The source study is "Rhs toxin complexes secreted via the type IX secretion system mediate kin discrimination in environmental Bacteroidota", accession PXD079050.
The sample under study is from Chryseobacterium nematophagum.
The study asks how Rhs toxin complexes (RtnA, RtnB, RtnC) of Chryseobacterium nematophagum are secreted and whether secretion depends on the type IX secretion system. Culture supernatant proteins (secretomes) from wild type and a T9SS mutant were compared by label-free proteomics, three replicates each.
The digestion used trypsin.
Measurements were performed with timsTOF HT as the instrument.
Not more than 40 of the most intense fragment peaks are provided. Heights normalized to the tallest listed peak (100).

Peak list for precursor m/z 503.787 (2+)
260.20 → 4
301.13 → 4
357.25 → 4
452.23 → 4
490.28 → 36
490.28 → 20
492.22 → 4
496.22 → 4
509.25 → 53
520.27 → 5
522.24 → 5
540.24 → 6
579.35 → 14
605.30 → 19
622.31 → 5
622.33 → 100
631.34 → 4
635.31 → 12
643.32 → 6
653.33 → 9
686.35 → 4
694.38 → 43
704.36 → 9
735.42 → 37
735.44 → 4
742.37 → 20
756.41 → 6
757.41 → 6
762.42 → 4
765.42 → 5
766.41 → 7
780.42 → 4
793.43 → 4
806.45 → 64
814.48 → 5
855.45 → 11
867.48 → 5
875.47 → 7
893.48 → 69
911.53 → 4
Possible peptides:
- ISAIIGNYR 0.99
Modified residues: none; Molecular formula: C45H75N13O13; Theoretical neutral mass: 1005.5607 Da; Cleavages seen: 6 of 8; Species: Chryseobacterium nematophagum; Neutral mass: 1005.559 Da; Residues the ladder does not order: N7-R9
Assigned peaks: 622.33 [y5], 893.48 [y8], 806.45 [y7], 509.25 [y4], 735.42 [y6], 605.30 [y5-NH3], 492.22 [y4-NH3], 452.23 [y3]